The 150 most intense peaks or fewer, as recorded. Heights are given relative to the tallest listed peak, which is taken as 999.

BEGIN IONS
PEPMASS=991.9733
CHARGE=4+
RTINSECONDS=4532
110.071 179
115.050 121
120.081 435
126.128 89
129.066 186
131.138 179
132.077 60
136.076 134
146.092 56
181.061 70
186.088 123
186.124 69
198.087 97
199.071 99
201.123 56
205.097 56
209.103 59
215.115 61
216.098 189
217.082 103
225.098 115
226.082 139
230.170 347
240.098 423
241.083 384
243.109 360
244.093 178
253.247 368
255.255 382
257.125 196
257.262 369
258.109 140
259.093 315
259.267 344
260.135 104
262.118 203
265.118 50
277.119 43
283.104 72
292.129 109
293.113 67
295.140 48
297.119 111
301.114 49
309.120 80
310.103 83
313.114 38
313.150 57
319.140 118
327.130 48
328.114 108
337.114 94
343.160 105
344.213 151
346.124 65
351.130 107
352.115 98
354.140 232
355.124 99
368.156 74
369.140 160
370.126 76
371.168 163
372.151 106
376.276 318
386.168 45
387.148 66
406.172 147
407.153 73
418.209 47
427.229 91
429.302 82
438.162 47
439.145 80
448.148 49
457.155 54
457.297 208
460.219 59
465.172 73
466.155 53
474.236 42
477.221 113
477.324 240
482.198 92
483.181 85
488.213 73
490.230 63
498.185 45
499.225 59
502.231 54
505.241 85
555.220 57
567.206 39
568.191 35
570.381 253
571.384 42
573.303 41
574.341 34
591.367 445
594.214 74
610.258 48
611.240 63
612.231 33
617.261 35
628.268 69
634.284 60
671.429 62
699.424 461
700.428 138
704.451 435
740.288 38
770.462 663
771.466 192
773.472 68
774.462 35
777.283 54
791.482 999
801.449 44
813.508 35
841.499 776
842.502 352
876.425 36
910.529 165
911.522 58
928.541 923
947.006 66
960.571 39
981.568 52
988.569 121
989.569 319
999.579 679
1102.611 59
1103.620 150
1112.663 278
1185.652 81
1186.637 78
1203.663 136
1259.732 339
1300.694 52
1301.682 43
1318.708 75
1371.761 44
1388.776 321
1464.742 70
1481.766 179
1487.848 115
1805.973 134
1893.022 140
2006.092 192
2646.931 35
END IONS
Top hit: GGQQQEEESEEQNEGNSVLSGFNVEFLAHSLNTK[TMT6plex] (0.99)
Modifications: a TMT 6/10/11-plex tag on K34 | Formula: C164[13C]4H259N46[15N]O64 | Precursor mass error: +2.0 ppm | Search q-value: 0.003 | Precursor neutral mass: 3963.864 Da | Residues whose order the peaks leave open: E7-V18, G21-F22
Peak annotations: 110.071 -> imm(H); 115.050 -> b(2); 120.081 -> imm(F); 126.128 -> reporter; 131.138 -> reporter; 186.088 -> internal GQ; 198.087 -> internal NT-18; 199.071 -> internal ES-18; 201.123 -> internal LS; 205.097 -> internal GF; 209.103 -> internal AH; 215.115 -> a(3); 216.098 -> internal NT; 217.082 -> internal ES; 225.098 -> b(3)-18; 226.082 -> b(3)-17; 230.170 -> whole tag; 240.098 -> internal QE-18; 241.083 -> internal EE-18; 243.109 -> b(3); 244.093 -> internal NE; 257.125 -> internal QQ; 258.109 -> internal QE; 259.093 -> internal EE; 262.118 -> internal FN; 277.119 -> internal EF; 283.104 -> internal NEG-18; 292.129 -> internal SGF; 301.114 -> internal NEG; 319.140 -> internal GFN; 328.114 -> internal EES-18; 343.160 -> internal NVE; 344.213 -> y(4)-17^2; 346.124 -> internal EES; 354.140 -> b(4)-17; 368.156 -> internal QQE-18; 369.140 -> internal QEE-18; 371.168 -> b(4); 372.151 -> internal EQN; 376.276 -> y(1); 386.168 -> internal QQE; 387.148 -> internal QEE; 406.172 -> internal SGFN; 418.209 -> internal GFNV; 477.324 -> y(2); 482.198 -> b(5)-17; 490.230 -> internal FNVE; 499.225 -> b(5); 574.341 -> y(3)-17; 591.367 -> y(3); 610.258 -> b(6)-18; 611.240 -> b(6)-17; 628.268 -> b(6); 704.451 -> y(4); 740.288 -> b(7)-17; 773.472 -> y(5)-18; 774.462 -> y(5)-17; 791.482 -> y(5); 801.449 -> y(12)^2; 910.529 -> y(6)-18; 928.541 -> y(6); 947.006 -> y(15)^2; 981.568 -> y(7)-18; 999.579 -> y(7); 1112.663 -> y(8); 1259.732 -> y(9); 1388.776 -> y(10); 1487.848 -> y(11); 1805.973 -> y(14); 1893.022 -> y(15); 2006.092 -> y(16)

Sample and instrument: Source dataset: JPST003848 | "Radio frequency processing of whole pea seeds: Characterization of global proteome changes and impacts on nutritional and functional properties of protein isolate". The biological source of the sample is Lathyrus oleraceus subsp. oleraceus. Experimental condition: material: seed protein isolate. Enzymatic digestion was performed using trypsin. For these measurements the instrument was Q Exactive.